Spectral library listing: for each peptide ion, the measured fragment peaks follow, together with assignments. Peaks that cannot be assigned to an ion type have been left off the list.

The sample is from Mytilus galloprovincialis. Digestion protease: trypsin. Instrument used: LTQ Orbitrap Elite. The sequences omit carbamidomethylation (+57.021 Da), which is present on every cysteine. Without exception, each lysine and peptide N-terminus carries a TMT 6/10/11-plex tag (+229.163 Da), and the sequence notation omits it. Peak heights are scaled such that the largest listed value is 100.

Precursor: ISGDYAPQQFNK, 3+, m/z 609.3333
(101.071, 2) <imm. Q>;
(120.081, 9) <imm. F>;
(136.075, 15) <imm. Y>;
(198.123, 5) <int(PQ-CO)>;
(226.118, 14) <int(PQ)>;
(230.170, 31) <whole tag>;
(315.259, 6) <a1>;
(343.253, 10) <b1>;
(354.177, 7) <int(PQQ)>;
(376.275, 13) <y1>;
(430.288, 5) <b2>;
(490.318, 27) <y2>;
(602.334, 100) <b4>;
(637.386, 30) <y3>;
(737.402, 17) <a5>;
(765.395, 44) <b5>;
(765.446, 10) <y4>;
(808.439, 12) <a6>;
(836.435, 44) <b6>;
(893.501, 4) <y5>;
(1396.699, 4) <y10>
Reliability: 99%

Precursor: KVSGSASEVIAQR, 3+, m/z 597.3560
(101.071, 9) <imm. Q>;
(112.087, 6) <imm. R-NH3>;
(158.092, 9) <y1-NH3>;
(175.119, 52) <y1>;
(230.170, 100) <whole tag>;
(286.152, 14) <y2-NH3>;
(303.177, 10) <y2>;
(357.189, 9) <y3-NH3>;
(374.215, 9) <y3>;
(487.298, 20) <y4>;
(586.366, 28) <y5>;
(587.428, 12) <b1>;
(652.384, 9) <b9++>;
(715.409, 12) <y6>;
(802.442, 32) <y7>;
(873.475, 15) <y8>;
(960.511, 24) <y9>;
(1017.530, 45) <y10>;
(1104.562, 83) <y11>;
(1203.627, 40) <y12>;
(1204.691, 26) <b8>
Reliability: 99%

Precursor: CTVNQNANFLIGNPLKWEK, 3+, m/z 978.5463
(120.081, 33) <imm. F>;
(230.170, 100) <whole tag>;
(362.205, 9) <a1>;
(376.276, 29) <y1>;
(390.199, 25) <b1>;
(463.252, 9) <a2>;
(491.250, 48) <b2>;
(505.317, 19) <y2>;
(562.323, 11) <a3>;
(568.398, 7) <int(PLK)>;
(590.317, 53) <b3>;
(691.393, 43) <y3>;
(704.360, 59) <b4>;
(819.991, 8) <y10-NH3++>;
(832.417, 72) <b5>;
(883.524, 21) <int(PLKWE)>;
(946.459, 49) <b6>;
(1017.493, 25) <b7>;
(1048.660, 31) <y4>;
(1131.540, 75) <b8>;
(1258.794, 90) <y6>;
(1278.600, 25) <b9>;
(1391.686, 27) <b10>;
(1429.867, 49) <y8>;
(1542.934, 25) <y9>;
(1675.828, 22) <b13>
Reliability: 99%

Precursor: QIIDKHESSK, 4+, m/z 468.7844
(101.071, 2) <imm. Q>;
(102.055, 5) <imm. E>;
(110.071, 66) <imm. H>;
(230.170, 100) <whole tag>;
(330.234, 3) <a1>;
(358.229, 24) <b1>;
(376.276, 28) <y1>;
(443.317, 6) <a2>;
(463.307, 23) <y2>;
(471.313, 23) <b2>;
(532.326, 2) <y3-H2O>;
(550.340, 44) <y3>;
(584.399, 7) <b3>;
(586.374, 2) <int(IDK)>;
(661.371, 5) <y4-H2O>;
(679.383, 25) <y4>;
(699.422, 38) <b4>;
(1056.682, 16) <b5>
Reliability: 99%